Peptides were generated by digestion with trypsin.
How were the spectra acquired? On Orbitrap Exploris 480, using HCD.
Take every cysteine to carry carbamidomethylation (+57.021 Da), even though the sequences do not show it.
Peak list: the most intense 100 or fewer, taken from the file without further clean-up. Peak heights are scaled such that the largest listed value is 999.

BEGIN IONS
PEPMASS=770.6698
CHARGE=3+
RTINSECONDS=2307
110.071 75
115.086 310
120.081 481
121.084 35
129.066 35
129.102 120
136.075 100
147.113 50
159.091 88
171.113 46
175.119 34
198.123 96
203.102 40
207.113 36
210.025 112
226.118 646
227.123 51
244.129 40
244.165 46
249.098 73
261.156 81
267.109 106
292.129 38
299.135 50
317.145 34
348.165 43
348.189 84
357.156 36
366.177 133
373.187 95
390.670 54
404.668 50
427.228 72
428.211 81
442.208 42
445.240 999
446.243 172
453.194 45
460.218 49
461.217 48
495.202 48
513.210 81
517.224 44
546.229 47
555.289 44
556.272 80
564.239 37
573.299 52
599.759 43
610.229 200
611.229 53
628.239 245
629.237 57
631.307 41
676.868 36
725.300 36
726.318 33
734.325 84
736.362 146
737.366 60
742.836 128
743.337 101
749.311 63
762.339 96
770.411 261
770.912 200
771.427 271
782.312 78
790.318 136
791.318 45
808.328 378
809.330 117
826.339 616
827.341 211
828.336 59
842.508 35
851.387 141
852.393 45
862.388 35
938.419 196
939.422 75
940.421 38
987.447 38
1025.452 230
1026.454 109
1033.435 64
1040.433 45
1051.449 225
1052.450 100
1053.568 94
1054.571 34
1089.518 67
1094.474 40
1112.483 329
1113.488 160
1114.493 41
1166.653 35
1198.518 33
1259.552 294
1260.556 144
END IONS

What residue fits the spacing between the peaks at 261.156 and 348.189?
Between the peaks lies a gap of 87.033, matching serine (S), for which the residue mass is 87.032.

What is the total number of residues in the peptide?
Length: 20 residues.

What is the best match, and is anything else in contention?
EHVM(ox)DPTPQFSSSDYQPSNK 99%

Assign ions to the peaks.
y1 = 147.113, y2 = 261.156, y3 = 348.189, y4 = 445.240, y5 = 573.299, y6 = 736.362, y7 = 851.387, y8 = 938.419, y9 = 1025.452, y10 = 1112.483, y11 = 1259.552, y13²⁺ = 742.836, b2 = 267.109, b3 = 366.177, b4 = 513.210, b5 = 628.239, b7 = 826.339, b9 = 1051.449, b10 = 1198.518, b10²⁺ = 599.759, y1-H2O = 129.102, y2-NH3 = 244.129, y4-H2O = 427.228, y4-NH3 = 428.211, y5-H2O = 555.289, y5-NH3 = 556.272, y10-H2O = 1094.474, y13-NH3²⁺ = 734.325, b2-H2O = 249.098, b3-H2O = 348.165, b4-H2O = 495.202, b5-CH4SO = 564.239, b5-H2O = 610.229, b7-CH4SO = 762.339, b7-H2O = 808.328, b7-H2O²⁺ = 404.668, b8-H2O²⁺ = 453.194, b9-CH4SO = 987.447, b9-H2O = 1033.435, b9-H2O²⁺ = 517.224, int. PQ-CO = 198.123, int. PQ = 226.118, int. YQ = 292.129, int. PSN = 299.135, int. PQF = 373.187, int. PQFS = 460.218, imm(H) = 110.071, imm(F) = 120.081, imm(Y) = 136.075, imm(F) M+1 = 121.084, int. PQ M+1 = 227.123, y4 M+1 = 446.243, b5-H2O M+1 = 611.229, b5 M+1 = 629.237, y6 M+1 = 737.366, y13²⁺ M+1 = 743.337, b7-H2O M+1 = 809.330, b7 M+1 = 827.341, y7 M+1 = 852.393, y8 M+1 = 939.422, y8 M+2 = 940.421, y9 M+1 = 1026.454, b9 M+1 = 1052.450, y10 M+1 = 1113.488, y10 M+2 = 1114.493, y11 M+1 = 1260.556

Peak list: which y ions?
y1, y2, y3, y4, y5, y6, y7, y8, y9, y10, y11 and y13.

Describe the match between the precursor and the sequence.
Using the theoretical m/z of 770.6708, one obtains an error of -1.3 ppm.

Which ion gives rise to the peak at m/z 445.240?
The peak at m/z 445.240 comes from y4, that is, the last 4 residues (PSNK), charge 1+.

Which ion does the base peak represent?
m/z 445.240 is identified as y4, representing the last 4 residues (PSNK), charge 1+.